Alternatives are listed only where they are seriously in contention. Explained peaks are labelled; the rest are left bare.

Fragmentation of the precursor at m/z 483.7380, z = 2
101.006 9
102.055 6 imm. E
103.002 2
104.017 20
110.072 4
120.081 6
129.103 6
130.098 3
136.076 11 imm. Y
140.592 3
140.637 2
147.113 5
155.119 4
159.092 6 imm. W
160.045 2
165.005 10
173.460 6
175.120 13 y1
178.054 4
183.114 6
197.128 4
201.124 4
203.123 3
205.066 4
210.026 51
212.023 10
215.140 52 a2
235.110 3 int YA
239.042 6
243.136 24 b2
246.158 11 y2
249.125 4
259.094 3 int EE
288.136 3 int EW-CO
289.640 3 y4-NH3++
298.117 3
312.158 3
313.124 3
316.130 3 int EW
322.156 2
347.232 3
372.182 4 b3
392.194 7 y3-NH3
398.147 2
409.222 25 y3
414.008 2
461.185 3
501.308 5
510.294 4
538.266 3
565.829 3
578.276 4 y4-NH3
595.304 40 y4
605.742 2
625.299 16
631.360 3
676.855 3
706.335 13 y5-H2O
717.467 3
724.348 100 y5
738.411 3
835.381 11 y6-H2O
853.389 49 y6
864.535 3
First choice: LEEWYAR
Conf.: 99%
Close rivals: none
Formula: C45H63N11O13 | Error: +0.8 ppm | Bond coverage: 6 of 6 | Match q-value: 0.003 | Precursor neutral mass: 965.461 Da | Specificity: one end was not made by the enzyme | Stretches of unproven order: none

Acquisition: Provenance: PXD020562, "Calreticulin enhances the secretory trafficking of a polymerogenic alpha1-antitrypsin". organism=Homo sapiens. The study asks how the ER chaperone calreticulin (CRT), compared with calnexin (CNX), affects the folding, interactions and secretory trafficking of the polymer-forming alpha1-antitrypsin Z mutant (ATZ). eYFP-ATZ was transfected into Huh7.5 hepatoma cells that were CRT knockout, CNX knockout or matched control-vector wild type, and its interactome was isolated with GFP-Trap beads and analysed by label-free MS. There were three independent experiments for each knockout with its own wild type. Conditions of this sample: strain: Huh7.5; material: hepatoma cells; treatment: transfected with eYFP-ATZ; extract: GFP-Trap pull-down of eYFP-ATZ. The sample was digested using trypsin. Peptide fragmentation: HCD.